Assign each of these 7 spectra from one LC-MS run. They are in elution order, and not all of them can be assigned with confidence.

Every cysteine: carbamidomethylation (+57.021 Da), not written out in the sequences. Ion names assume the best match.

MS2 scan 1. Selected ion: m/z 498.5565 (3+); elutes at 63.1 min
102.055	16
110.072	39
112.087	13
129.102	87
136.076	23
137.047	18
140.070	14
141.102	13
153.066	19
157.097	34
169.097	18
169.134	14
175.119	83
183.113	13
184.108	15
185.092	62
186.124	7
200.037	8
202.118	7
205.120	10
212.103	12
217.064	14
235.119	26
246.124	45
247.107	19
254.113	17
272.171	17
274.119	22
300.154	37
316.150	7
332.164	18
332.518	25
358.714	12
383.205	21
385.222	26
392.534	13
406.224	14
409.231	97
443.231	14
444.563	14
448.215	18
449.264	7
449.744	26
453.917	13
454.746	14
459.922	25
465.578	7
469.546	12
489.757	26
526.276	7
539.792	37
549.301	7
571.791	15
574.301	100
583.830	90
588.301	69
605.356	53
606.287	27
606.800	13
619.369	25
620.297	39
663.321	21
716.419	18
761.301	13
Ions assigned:
E immonium	102.055
R-17 immonium	112.087
y1	175.119
b3-98	254.113
y2	272.171
y6^2+	385.222
y7^2+	449.744
y8-17^2+	489.757
y9-64^2+	539.792
y9^2+	571.791
y10-17^2+	606.800
Likeliest peptide: S[+79.9663]PSM[+15.9949]PENLNRPR, probability 50%; alternatively SPS[+79.9663]M[+15.9949]PENLNRPR, probability 40%

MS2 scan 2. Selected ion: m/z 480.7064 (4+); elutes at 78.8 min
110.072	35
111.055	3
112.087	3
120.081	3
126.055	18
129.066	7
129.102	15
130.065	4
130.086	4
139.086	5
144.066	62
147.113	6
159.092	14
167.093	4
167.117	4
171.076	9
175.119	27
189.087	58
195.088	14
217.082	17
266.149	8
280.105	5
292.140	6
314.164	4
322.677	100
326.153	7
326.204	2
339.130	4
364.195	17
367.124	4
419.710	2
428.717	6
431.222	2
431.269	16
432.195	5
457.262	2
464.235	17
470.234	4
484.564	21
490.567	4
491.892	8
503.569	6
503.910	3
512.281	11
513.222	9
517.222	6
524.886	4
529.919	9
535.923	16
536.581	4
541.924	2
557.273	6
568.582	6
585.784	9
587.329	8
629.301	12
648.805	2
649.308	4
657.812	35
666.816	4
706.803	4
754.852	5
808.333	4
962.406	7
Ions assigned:
H immonium	110.072
R-17 immonium	112.087
W immonium	159.092
GH-28 internal	167.093
y1	175.119
a2	189.087
GH internal	195.088
b2	217.082
PGH internal	292.140
y5-17^2+	314.164
y5^2+	322.677
y6-98^2+	364.195
y7-98^2+	428.717
y8-98^2+	464.235
PRTD internal	470.234
y8^2+	513.222
y13^3+	517.222
y9-98^2+	557.273
y15^3+	568.582
y10-98^2+	585.784
y11-98^2+	629.301
y12-98^2+	657.812
y12^2+	706.803
y14-98^2+	754.852
y6-17	808.333
Likeliest peptide: DTPGHGSGWAET[+79.9663]PRTDR, probability 98%

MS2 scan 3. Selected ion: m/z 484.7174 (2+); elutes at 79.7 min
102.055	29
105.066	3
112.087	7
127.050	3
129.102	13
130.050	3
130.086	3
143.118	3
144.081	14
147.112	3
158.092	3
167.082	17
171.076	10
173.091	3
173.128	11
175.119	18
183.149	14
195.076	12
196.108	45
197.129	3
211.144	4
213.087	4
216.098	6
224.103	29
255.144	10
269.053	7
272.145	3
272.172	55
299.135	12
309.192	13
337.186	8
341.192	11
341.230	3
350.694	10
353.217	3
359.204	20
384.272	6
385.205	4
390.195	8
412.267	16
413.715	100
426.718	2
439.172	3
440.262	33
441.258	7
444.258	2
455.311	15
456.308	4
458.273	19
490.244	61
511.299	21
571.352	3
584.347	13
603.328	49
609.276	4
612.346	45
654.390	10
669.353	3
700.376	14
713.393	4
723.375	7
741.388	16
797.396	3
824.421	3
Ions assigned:
R-17 immonium	112.087
y1-17	158.092
b2-98	171.076
y1	175.119
y2-17	255.144
b2	269.053
y2	272.172
y3-18	341.192
y6^2+	350.694
y3	359.204
y7-98^2+	385.205
y4	490.244
y5	603.328
y6	700.376
Likeliest peptide: TS[+79.9663]PIMSPR, probability 98%

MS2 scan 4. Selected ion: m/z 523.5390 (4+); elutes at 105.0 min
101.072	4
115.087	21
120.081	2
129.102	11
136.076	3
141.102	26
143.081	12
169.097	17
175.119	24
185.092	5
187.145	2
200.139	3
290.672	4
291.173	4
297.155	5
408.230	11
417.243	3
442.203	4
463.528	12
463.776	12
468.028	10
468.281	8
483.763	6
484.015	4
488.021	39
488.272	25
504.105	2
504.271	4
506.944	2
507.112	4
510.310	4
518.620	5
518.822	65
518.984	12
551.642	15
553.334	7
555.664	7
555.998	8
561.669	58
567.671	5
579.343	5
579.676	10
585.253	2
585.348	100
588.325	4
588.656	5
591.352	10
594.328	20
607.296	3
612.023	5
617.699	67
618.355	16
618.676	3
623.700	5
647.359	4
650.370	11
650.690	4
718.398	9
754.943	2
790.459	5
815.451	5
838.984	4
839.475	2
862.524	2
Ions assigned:
Q immonium	101.072
a2	115.087
b2	143.081
y1	175.119
PAQ internal	297.155
y17^4+	488.021
y17^4+ isotope	488.272
y9-17^2+	510.310
y13^3+	518.620
y9^2+	518.822
y14^3+	551.642
y10-98^2+	553.334
y15^3+	594.328
Likeliest peptide: AAPAQVRPPS[+79.9663]PGNIRPVKR, probability 90%

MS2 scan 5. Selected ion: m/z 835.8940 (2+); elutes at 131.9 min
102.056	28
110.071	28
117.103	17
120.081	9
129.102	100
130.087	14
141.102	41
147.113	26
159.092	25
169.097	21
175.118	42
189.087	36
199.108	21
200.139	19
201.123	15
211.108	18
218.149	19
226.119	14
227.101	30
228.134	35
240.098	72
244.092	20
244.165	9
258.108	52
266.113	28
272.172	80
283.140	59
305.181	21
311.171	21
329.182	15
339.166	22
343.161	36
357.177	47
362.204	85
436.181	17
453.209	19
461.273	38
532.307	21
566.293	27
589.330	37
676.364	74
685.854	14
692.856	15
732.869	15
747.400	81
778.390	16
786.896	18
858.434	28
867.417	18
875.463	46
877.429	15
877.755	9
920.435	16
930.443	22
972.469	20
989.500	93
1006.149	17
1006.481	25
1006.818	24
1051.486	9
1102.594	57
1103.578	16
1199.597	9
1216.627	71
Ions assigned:
y1-18	129.102
y1-17	130.087
y1	147.113
b2	189.087
y2-18	200.139
y2-17	201.123
y2	218.149
NL internal	228.134
b3-98	258.108
y3	305.181
b4-98	357.177
y4	362.204
y5	461.273
y6	532.307
y7	589.330
y8	676.364
y15-98^2+	692.856
y9	747.400
precursor-98^2+	786.896
y10-17	858.434
y10	875.463
y11-17	972.469
y11	989.500
y12	1102.594
y13-17	1199.597
y13	1216.627
Likeliest peptide: STS[+79.9663]VNLNQASGAVGSAK, probability 95%

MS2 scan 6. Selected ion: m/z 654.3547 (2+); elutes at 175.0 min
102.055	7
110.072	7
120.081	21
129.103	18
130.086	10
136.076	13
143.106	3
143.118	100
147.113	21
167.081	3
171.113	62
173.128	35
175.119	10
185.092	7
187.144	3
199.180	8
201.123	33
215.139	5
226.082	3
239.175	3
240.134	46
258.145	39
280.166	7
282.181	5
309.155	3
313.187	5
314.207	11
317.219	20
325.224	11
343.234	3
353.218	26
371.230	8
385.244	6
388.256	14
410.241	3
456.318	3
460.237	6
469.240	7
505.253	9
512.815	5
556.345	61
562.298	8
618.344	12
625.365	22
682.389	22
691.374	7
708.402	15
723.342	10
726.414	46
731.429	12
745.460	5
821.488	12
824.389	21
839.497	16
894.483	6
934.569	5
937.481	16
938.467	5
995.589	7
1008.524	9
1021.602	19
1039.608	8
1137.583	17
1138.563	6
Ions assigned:
y1-18	129.103
y1-17	130.086
a2	143.118
y1	147.113
b2	171.113
SL-28 internal	173.128
LT-28 internal	187.144
SL internal	201.123
LT internal	215.139
b3-18	240.134
b3	258.145
y7-98^2+	313.187
SLL internal	314.207
y3	317.219
a4	343.234
b4-18	353.218
b4	371.230
y4	388.256
PAAGI internal	410.241
y9-18^2+	460.237
y9^2+	469.240
y6	556.345
y7-98	625.365
y7	723.342
y8-98	726.414
y8	824.389
y9-98	839.497
y9	937.481
y11-98	1039.608
y11	1137.583
Likeliest peptide: AVSLLTS[+79.9663]PAAGIK, probability 99%

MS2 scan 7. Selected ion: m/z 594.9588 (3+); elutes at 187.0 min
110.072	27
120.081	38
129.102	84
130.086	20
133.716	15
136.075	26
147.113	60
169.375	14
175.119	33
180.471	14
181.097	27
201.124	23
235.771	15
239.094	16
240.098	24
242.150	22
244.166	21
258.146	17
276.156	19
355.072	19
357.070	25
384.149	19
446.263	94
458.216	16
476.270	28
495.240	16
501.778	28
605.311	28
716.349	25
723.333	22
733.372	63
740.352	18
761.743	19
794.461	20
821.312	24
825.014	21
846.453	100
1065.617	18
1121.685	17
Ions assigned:
y1-18	129.102
y1-17	130.086
y1	147.113
b2	242.150
y2-18	258.146
y2	276.156
y4	476.270
y5	605.311
y6-17	716.349
y6	733.372
b7-98	740.352
b7-17	821.312
y7	846.453
Likeliest peptide: QLS[+79.9663]TEQAVLQESLEK, probability 60%; alternatively QLST[+79.9663]EQAVLQESLEK, probability 40%

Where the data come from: organism=Homo sapiens. Phosphoproteomics of human multiple myeloma cell lines to study RAS-related signaling. Here two lines, MM.1S and AMO-1, are profiled in three biological replicates each, label-free. The sample: health: multiple myeloma; strain: MM.1S; extract: phosphopeptide enrichment (Fe3+-IMAC). Digestion was done with trypsin. Instrument = Q Exactive Plus; fragmentation = HCD.